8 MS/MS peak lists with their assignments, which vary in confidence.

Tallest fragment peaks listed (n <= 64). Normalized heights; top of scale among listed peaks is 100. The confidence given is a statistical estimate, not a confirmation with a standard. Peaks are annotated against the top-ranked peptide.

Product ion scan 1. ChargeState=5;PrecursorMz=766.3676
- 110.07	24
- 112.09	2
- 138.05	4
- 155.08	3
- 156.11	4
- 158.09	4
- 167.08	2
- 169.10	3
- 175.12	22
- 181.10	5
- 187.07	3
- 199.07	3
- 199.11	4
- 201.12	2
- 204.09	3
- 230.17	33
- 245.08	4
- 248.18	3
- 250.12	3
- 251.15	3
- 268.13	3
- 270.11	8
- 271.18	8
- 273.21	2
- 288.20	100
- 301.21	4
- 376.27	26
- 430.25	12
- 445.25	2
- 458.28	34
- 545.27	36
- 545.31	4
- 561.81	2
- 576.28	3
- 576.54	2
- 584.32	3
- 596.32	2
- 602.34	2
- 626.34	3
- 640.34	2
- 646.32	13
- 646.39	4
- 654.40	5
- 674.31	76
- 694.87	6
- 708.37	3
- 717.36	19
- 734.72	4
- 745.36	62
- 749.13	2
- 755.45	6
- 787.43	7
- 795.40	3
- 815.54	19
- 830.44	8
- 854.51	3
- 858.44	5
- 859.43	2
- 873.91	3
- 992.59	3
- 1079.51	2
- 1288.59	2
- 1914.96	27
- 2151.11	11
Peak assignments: 175.12 [y1], 288.20 [y2], 545.31 [y5], 787.43 [y7], 626.34 [y15(3+)], 734.72 [y18(3+)], 301.21 [b1], 430.25 [b2], 545.27 [b3], 674.31 [b4], 745.36 [b5], 858.44 [b6], 158.09 [y1-NH3], 271.18 [y2-NH3], 273.21 [a1], 646.32 [a4], 717.36 [a5], 830.44 [a6], 187.07 [AD internal], 245.08 [ED internal], 251.15 [HL internal], 110.07 [H immonium], 112.09 [R-NH3 immonium], 230.17 [tag ion]
Rank 1: (+229.16)-AEDEALLS(+79.97)EEDDPIDRRPWTQQHLEAADIR
Conf.: weak
Other possibilities: (+229.16)-AEDEALLSEEDDPIDRRPWT(+79.97)QQHLEAADIR (very weak)
Localization is not certain.
Species: Homo sapiens

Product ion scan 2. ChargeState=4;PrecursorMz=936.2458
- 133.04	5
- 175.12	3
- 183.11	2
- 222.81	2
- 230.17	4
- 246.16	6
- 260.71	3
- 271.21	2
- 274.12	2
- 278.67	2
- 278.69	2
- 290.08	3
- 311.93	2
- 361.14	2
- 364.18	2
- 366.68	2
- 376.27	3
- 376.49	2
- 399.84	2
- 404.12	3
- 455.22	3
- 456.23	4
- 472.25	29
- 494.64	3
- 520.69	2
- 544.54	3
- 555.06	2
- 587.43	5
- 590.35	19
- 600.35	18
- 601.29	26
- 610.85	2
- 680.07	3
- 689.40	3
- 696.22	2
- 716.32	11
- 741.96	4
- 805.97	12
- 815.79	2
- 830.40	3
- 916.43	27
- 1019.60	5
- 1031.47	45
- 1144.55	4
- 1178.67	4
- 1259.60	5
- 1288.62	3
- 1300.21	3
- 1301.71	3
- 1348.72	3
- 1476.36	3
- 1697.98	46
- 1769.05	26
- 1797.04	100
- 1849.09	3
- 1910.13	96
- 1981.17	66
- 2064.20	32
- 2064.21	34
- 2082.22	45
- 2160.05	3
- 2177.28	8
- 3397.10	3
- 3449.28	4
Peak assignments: 175.12 [y1], 246.16 [y2], 472.25 [y4], 601.29 [y5], 716.32 [y6], 916.43 [y8], 1031.47 [y9], 1144.55 [y10], 587.43 [b1], 494.64 [b6(3+)], 805.97 [b7(2+)], 1697.98 [b8], 1797.04 [b9], 1910.13 [b10], 1981.17 [b11], 2082.22 [b12], 455.22 [y4-NH3], 2064.21 [b12-H2O], 2177.28 [b13-H2O], 1769.05 [a9], 274.12 [LC(+57.02) internal], 290.08 [C(+57.02)E internal], 404.12 [C(+57.02)EN internal], 133.04 [C(cam) immonium], 230.17 [tag ion]
Rank 1: (+229.16)-K(+229.16)YPNK(+229.16)YESVIATLC(+57.02)ENLDSLDEPEAR
Conf.: very strong
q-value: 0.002 | Species: Homo sapiens

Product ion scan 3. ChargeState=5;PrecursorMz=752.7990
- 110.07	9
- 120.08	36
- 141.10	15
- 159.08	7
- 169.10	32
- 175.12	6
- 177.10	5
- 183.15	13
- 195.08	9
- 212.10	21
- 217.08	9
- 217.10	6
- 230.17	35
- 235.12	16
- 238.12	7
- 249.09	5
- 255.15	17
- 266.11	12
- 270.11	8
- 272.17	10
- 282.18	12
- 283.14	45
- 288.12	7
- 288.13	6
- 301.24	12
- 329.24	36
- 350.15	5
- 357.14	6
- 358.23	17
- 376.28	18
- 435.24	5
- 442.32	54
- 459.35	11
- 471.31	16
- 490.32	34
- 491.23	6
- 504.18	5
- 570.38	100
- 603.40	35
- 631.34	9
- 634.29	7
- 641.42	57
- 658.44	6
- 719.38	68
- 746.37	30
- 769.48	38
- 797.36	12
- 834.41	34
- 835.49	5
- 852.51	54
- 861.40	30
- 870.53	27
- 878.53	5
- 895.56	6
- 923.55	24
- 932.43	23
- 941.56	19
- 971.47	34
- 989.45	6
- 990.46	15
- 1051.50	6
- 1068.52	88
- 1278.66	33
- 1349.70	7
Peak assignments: 175.12 [y1], 272.17 [y2], 435.24 [y3], 719.38 [y6], 834.41 [y7], 971.47 [y8], 1068.52 [y9], 1278.66 [y11], 1349.70 [y12], 329.24 [b1], 442.32 [b2], 570.38 [b3], 641.42 [b4], 769.48 [b5], 870.53 [b6], 941.56 [b7], 255.15 [y2-NH3], 1051.50 [y9-NH3], 852.51 [b6-H2O], 923.55 [b7-H2O], 301.24 [a1], 141.10 [PA-CO internal], 159.08 [SA internal], 169.10 [PA internal], 212.10 [NP internal], 217.08 [SE internal], 235.12 [PH internal], 270.11 [SEA-H2O internal], 282.18 [PAI internal], 283.14 [ANP internal], 288.12 [SEA internal], 350.15 [PHD internal], 634.29 [PHDGNL internal], 110.07 [H immonium], 120.08 [F immonium], 230.17 [tag ion]
Rank 1: (+229.16)-VIQAQTAFSANPANPAILSEASAPIPHDGNLYPR
Conf.: strong
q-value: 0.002 | Species: Homo sapiens

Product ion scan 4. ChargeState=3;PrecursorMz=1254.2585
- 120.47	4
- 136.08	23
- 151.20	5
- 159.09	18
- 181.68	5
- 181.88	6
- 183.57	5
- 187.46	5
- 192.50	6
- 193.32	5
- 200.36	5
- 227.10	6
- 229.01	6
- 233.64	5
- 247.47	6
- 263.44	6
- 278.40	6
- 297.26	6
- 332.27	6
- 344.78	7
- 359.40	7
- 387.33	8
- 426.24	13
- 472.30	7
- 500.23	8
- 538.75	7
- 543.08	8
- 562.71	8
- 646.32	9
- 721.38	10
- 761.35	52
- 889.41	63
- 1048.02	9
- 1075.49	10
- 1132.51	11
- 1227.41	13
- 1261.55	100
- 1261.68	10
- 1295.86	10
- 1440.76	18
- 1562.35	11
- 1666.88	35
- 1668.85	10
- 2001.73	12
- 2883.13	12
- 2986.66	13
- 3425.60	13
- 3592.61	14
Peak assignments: 426.24 [y4], 646.32 [b4], 761.35 [b5], 889.41 [b6], 1075.49 [b7], 1132.51 [b8], 1261.55 [b9], 3425.60 [b29-CH4SO], 227.10 [PE internal], 136.08 [Y immonium], 159.09 [W immonium]
Rank 1: (+229.16)-VDSDDQWGEYSC(+57.02)VFLPEPM(+15.99)GTANIQLHGPPR
Conf.: weak

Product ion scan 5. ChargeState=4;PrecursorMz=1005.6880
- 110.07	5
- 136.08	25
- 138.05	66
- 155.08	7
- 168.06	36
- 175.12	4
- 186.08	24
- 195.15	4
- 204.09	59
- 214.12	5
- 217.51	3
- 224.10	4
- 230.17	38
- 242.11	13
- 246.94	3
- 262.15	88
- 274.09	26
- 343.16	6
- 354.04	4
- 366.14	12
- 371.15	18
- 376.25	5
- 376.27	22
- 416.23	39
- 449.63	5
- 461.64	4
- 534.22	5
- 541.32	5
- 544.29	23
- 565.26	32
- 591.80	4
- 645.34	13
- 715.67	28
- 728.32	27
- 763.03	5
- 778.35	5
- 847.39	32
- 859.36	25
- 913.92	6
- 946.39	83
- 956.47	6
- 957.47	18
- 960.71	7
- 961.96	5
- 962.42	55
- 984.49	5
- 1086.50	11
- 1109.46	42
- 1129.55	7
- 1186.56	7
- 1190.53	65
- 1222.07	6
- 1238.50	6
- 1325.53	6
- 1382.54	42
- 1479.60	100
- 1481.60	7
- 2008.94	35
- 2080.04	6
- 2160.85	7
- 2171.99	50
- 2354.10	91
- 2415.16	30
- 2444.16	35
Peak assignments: 175.12 [y1], 262.15 [y2], 565.26 [y5], 728.32 [y6], 859.36 [y7], 946.39 [y8], 1109.46 [y9], 1238.50 [y10], 1325.53 [y11], 1382.54 [y12], 1479.60 [y13], 416.23 [b2], 544.29 [b4], 645.34 [b5], 847.39 [b7], 962.42 [b8], 1190.53 [b10], 778.35 [b13(2+)], 913.92 [b15(2+)], 2008.94 [b17-H3PO4], 2171.99 [b18-H3PO4], 1086.50 [b18-H3PO4(2+)], 1186.56 [b20-H3PO4(2+)], 1222.07 [b21-H3PO4(2+)], 155.08 [PG internal], 224.10 [PGS-H2O internal], 242.11 [PGS internal], 371.15 [PGSE internal], 534.22 [PGSEY internal], 110.07 [H immonium], 136.08 [Y immonium], 230.17 [tag ion]
Rank 1: (+229.16)-ADGATSDDLDLHDDRLS(+79.97)YLSAPGSEYSMYSTDSR
Conf.: moderate
Other possibilities: (+229.16)-ADGATSDDLDLHDDRLSYLS(+79.97)APGSEYSMYSTDSR (very weak)
Localization is not certain.
Species: Homo sapiens

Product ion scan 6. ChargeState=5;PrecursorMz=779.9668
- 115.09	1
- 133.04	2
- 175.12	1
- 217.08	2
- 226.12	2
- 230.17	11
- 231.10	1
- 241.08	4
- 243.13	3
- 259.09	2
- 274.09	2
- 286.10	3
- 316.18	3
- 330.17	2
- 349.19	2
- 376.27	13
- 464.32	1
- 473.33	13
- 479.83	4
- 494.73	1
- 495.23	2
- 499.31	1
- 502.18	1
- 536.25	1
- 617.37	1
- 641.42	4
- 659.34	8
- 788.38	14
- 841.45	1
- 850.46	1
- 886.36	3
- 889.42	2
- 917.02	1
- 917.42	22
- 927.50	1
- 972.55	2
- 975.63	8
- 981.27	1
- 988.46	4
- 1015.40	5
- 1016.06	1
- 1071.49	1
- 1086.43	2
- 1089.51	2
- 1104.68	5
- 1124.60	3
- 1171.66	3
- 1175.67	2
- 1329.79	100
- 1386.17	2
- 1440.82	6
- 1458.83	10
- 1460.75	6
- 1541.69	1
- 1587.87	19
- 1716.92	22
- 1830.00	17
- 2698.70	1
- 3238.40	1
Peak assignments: 376.27 [y1], 975.63 [y4], 1104.68 [y5], 1329.79 [y7], 1458.83 [y8], 1587.87 [y9], 1716.92 [y10], 1830.00 [y11], 886.36 [b5], 1015.40 [b6], 1086.43 [b7], 1440.82 [y8-H2O], 499.31 [b3-H3PO4], 659.34 [b4-H3PO4], 788.38 [b5-H3PO4], 917.42 [b6-H3PO4], 988.46 [b7-H3PO4], 1089.51 [b8-H3PO4], 217.08 [DT internal], 226.12 [PQ internal], 231.10 [EE-CO internal], 241.08 [EE-H2O internal], 243.13 [LE internal], 259.09 [EE internal], 133.04 [C(cam) immonium], 230.17 [tag ion]
Rank 1: (+229.16)-S(+79.97)ISC(+57.02)EEATC(+57.02)SDTSESILEEEPQENQK(+229.16)K(+229.16)
Conf.: weak
Other possibilities: (+229.16)-SIS(+79.97)C(+57.02)EEATC(+57.02)SDTSESILEEEPQENQK(+229.16)K(+229.16) (very weak)
Localization is not certain.
Species: Homo sapiens

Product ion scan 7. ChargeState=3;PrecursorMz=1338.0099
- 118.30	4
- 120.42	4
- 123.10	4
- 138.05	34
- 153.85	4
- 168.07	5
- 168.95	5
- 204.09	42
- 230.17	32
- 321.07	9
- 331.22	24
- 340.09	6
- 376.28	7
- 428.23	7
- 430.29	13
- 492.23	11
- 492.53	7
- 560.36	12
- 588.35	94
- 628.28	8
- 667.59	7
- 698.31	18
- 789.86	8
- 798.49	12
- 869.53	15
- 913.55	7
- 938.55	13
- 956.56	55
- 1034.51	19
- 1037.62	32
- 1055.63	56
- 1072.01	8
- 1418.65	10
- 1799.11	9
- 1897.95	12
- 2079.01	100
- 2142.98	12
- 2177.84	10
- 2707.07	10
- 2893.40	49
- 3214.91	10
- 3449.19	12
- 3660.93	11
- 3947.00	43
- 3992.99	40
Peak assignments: 376.28 [y1], 1072.01 [y15(2+)], 331.22 [b1], 430.29 [b2], 588.35 [b4], 798.49 [b6], 869.53 [b7], 956.56 [b8], 1055.63 [b9], 1034.51 [y7-CH4SO], 2079.01 [y15-CH4SO], 2893.40 [y24-CH4SO], 938.55 [b8-H2O], 1037.62 [b9-H2O], 560.36 [a4], 230.17 [tag ion]
Rank 1: (+229.16)-TVGTPIASVPGSTNTGTVPGSEK(+229.16)DSDSM(+15.99)ETEEK(+229.16)
Conf.: strong
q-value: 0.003 | Species: Homo sapiens

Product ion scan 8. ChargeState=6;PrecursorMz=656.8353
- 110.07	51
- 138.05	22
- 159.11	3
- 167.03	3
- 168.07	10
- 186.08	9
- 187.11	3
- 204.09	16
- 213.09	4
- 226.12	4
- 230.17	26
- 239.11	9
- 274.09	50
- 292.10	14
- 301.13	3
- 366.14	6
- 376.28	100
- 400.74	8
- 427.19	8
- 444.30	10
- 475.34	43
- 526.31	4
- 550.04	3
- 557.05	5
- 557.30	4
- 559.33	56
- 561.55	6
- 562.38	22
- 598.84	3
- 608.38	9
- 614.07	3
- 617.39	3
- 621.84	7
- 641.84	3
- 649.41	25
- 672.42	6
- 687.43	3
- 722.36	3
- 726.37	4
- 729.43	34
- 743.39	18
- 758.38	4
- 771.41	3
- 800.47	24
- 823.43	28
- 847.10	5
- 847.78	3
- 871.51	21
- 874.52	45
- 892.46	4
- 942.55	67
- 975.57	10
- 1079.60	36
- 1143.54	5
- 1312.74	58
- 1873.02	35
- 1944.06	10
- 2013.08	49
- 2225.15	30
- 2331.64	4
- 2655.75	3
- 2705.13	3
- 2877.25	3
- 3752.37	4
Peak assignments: 376.28 [y1], 475.34 [y2], 562.38 [y3], 649.41 [y4], 874.52 [y6], 975.57 [y7], 743.39 [y12(2+)], 444.30 [b2], 559.33 [b3], 672.42 [b4], 729.43 [b5], 800.47 [b6], 871.51 [b7], 942.55 [b8], 1079.60 [b9], 621.84 [b10(2+)], 758.38 [b13(2+)], 1873.02 [b14], 1944.06 [b15], 2013.08 [b16-H3PO4], 2225.15 [b18-H3PO4], 159.11 [SV-CO internal], 187.11 [SV internal], 213.09 [PD internal], 226.12 [PQ internal], 239.11 [TH internal], 301.13 [HY internal], 427.19 [STHT internal], 110.07 [H immonium], 230.17 [tag ion]
Rank 1: (+229.16)-TIDLGAAAHYTGDK(+229.16)AS(+79.97)PDQNASTHTPQSSVK(+229.16)
Conf.: strong
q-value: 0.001 | Species: Homo sapiens

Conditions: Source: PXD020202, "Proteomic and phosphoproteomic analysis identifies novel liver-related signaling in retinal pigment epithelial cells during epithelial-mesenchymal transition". This one is from Homo sapiens. Proteins were proteolysed with trypsin. The instrument in this experiment was Q Exactive. Fragments with a clear isotope pattern were recalculated as singly charged ions.